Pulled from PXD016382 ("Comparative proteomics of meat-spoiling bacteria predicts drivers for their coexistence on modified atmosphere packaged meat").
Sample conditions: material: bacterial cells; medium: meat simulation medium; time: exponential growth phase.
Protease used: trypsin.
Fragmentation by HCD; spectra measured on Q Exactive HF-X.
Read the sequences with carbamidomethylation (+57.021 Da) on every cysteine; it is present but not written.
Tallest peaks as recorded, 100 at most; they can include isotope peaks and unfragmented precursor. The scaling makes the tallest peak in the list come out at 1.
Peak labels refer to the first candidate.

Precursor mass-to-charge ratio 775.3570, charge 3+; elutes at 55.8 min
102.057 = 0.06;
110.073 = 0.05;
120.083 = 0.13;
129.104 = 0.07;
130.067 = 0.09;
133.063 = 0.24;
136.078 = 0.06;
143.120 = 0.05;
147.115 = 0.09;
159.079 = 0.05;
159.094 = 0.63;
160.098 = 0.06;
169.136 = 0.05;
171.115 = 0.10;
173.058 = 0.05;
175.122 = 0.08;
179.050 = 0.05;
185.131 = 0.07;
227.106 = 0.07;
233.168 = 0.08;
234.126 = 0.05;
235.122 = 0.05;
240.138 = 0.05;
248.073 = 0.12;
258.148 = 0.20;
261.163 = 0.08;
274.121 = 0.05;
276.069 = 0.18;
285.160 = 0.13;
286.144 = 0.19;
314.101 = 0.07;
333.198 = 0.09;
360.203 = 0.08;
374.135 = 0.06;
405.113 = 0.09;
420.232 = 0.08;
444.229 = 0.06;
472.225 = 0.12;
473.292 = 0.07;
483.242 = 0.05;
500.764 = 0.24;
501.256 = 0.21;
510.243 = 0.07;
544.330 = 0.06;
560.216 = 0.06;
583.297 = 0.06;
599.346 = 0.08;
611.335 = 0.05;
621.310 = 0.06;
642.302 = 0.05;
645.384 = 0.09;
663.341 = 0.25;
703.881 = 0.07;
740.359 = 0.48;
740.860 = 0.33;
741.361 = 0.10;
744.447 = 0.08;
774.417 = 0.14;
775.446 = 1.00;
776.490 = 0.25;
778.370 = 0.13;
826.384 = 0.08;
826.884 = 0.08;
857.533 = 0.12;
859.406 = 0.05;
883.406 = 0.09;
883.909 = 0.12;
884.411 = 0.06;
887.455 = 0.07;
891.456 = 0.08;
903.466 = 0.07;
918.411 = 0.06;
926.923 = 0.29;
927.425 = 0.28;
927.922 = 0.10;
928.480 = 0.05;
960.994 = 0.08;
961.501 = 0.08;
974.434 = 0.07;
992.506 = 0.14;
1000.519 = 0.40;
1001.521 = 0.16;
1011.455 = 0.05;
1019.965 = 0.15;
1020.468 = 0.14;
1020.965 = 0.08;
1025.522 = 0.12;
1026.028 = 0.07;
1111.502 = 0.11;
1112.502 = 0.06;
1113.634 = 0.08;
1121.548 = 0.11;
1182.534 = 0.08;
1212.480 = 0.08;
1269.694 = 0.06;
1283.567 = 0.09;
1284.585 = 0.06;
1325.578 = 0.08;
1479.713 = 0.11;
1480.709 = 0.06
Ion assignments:
102.057  Imm-E
110.073  Imm-H
120.083  Imm-F
129.104  y1-H2O
136.078  Imm-Y
147.115  y1
159.094  Imm-W
160.098  Imm-W isotope
173.058  b2
258.148  a3
286.144  b3
333.198  y2
374.135  internal-SNGD
420.232  y3
444.229  a4
472.225  b4
501.256  internal-IWSN
583.297  y4
621.310  internal-PVTAHD
642.302  y10²⁺
740.359  y12²⁺
740.860  y12²⁺ isotope
741.361  y12²⁺ 2nd isotope
826.384  y14²⁺
826.884  y14²⁺ isotope
859.406  y6
883.406  y15²⁺
883.909  y15²⁺ isotope
884.411  y15²⁺ 2nd isotope
918.411  y16-NH3²⁺
926.923  y16²⁺
927.425  y16²⁺ isotope
927.922  y16²⁺ 2nd isotope
974.434  y7
1011.455  y17-NH3²⁺
1019.965  y17²⁺
1020.468  y17²⁺ isotope
1020.965  y17²⁺ 2nd isotope
1111.502  y8
1112.502  y8 isotope
1182.534  y9
1479.713  y12
1480.709  y12 isotope
Sequences that fit:
  N[Deamidated]GIWSNGDPVTAHDFEYSWK 0.95
PTMs: deamidation on N1
Theoretical neutral mass: 2323.0182 Da
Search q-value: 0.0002
Order not shown by the fragments: N1-G2, G7-D8, P9-V10, F15-E16